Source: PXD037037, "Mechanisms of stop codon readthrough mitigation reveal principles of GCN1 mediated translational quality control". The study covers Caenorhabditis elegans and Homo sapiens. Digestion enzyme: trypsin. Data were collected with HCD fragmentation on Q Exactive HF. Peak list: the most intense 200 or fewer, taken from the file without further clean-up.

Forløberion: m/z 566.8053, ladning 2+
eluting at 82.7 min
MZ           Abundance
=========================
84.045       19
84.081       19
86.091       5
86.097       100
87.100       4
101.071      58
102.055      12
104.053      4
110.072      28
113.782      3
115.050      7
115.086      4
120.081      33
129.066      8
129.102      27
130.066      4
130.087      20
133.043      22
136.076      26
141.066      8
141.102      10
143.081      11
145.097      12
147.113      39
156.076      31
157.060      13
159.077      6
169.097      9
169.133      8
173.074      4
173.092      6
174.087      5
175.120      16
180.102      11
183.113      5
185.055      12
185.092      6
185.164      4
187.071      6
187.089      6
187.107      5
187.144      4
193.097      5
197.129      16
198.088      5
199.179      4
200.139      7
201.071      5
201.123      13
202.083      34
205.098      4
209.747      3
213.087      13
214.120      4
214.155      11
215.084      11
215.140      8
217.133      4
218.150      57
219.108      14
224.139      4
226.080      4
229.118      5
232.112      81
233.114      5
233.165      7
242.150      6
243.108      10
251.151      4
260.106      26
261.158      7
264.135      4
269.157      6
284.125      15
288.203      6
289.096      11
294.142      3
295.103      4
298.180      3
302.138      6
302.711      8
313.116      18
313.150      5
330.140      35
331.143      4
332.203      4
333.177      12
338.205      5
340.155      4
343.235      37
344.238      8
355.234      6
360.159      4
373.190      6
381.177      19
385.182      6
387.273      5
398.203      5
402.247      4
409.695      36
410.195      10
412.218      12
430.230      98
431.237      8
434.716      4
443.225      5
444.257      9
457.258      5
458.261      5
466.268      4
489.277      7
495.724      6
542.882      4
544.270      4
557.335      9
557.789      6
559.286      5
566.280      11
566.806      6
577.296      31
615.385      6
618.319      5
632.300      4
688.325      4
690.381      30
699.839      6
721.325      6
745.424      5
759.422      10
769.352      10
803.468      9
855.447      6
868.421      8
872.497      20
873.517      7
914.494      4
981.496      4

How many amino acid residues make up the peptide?
10 amino acid residues.

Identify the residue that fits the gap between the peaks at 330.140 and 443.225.
Spacing 113.085 -> leucine or isoleucine (L/I), residue mass 113.084.

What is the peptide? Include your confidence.
SNQILFPDAK (confidence 0.99)

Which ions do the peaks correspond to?
84.05 imm(Q-NH3) | 84.08 imm(K-NH3) | 86.10 imm(L/I) | 87.10 imm(L/I) iso1 | 101.07 imm(Q) | 120.08 imm(F) | 129.10 y_1-H2O | 130.09 y_1-NH3 | 147.11 y_1 | 174.09 a_2 | 185.06 b_2-NH3 | 200.14 y_2-H2O | 201.12 y_2-NH3 | 202.08 b_2 | 218.15 y_2 | 284.13 int. PDA | 313.12 b_3-NH3 | 330.14 b_3 | 331.14 b_3 iso1 | 333.18 y_3 | 355.23 int. QIL | 412.22 y_4-H2O | 430.23 y_4 | 431.24 y_4 iso1 | 443.23 b_4 | 457.26 y_8-H2O^2 | 466.27 y_8^2 | 559.29 y_5-H2O | 566.81 p^2 | 577.30 y_5 | 690.38 y_6 | 803.47 y_7 | 914.49 y_8-NH3

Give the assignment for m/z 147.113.
m/z 147.113 represents y_1, namely the last residue (K), charge 1+.

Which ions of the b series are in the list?
b2, b3 and b4.

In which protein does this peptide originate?
Inositol-3-phosphate synthase (inos-1, G5ED01, Caenorhabditis elegans), residues 375 to 384.

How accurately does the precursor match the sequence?
Expected m/z 566.8035; deviation +3.2 ppm.